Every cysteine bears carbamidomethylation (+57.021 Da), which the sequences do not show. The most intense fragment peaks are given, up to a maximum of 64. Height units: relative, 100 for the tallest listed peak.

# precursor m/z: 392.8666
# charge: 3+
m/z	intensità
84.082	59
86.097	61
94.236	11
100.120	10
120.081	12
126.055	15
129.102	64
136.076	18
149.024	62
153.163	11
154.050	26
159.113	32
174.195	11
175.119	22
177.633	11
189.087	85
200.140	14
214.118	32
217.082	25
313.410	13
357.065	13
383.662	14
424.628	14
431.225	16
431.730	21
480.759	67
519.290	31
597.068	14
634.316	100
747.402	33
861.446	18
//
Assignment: SEVNIDKSER, 99%
PTMs: none
Theoretical neutral mass: 1175.5782 Da
Matched intensity: 59%
Backbone bonds with an ion: 6 of 9
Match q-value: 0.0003
Precursor neutral mass: 1175.578 Da
Order taken from the database: S1-E2, K7-E9
Peak assignments: y5 634.316, a2 189.087, y8^2 480.759, imm L/I 86.097, imm K-NH3 84.082, y6 747.402, int. VN 214.118, y4 519.290, b2 217.082, y1 175.119, y7 861.446, y7^2 431.225

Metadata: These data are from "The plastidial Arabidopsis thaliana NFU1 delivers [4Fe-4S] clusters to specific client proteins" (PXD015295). The sample was prepared from Arabidopsis thaliana. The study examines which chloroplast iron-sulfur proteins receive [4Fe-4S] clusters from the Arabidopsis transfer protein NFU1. The enzyme used for digestion was trypsin. The instrument used was Q Exactive. Charge deconvolution was applied to those fragments whose charge was readable.